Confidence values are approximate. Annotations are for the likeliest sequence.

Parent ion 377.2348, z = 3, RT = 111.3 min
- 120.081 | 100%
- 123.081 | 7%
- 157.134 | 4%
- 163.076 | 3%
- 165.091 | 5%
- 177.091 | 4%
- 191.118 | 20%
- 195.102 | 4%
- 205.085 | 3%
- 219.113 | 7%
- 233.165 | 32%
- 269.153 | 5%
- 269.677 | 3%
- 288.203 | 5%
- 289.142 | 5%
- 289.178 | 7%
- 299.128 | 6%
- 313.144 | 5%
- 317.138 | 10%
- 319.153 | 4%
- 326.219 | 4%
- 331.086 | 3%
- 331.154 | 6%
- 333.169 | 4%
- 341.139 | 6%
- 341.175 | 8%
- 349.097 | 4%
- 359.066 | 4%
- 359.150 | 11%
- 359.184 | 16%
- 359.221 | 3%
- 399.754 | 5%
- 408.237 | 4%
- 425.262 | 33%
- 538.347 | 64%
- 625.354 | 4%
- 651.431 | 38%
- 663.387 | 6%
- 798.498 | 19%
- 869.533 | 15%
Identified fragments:
- 288.203: y2
- 425.262: y3
- 538.347: y4
- 269.677: y4++
- 651.431: y5
- 326.219: y5++
- 798.498: y6
- 399.754: y6++
- 869.533: y7
- 408.237: y3-NH3
- 233.165: a2
- 191.118: int(AF-CO)
- 219.113: int(AF)
- 120.081: F immonium
Best hit: FLAFILHRL
Confidence: firm
Theoretical neutral mass: 1128.6808 Da | Explained intensity: 70% | Protein: G1/S-specific cyclin-D3 (CCND3, P30281) | Location: 160-168 | Protein's organism: Homo sapiens | Stretches of unproven order: F1-L2, R8-L9

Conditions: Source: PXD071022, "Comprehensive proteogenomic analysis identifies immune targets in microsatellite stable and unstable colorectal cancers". Species: Homo sapiens. Conditions of this sample: material: primary tumor tissue (colon); clinical group: colorectal adenocarcinoma; extract: HLA class I peptides (W6/32 immunoprecipitation). Which protease was used? None; the peptides were measured undigested. The instrument used was Orbitrap Ascend.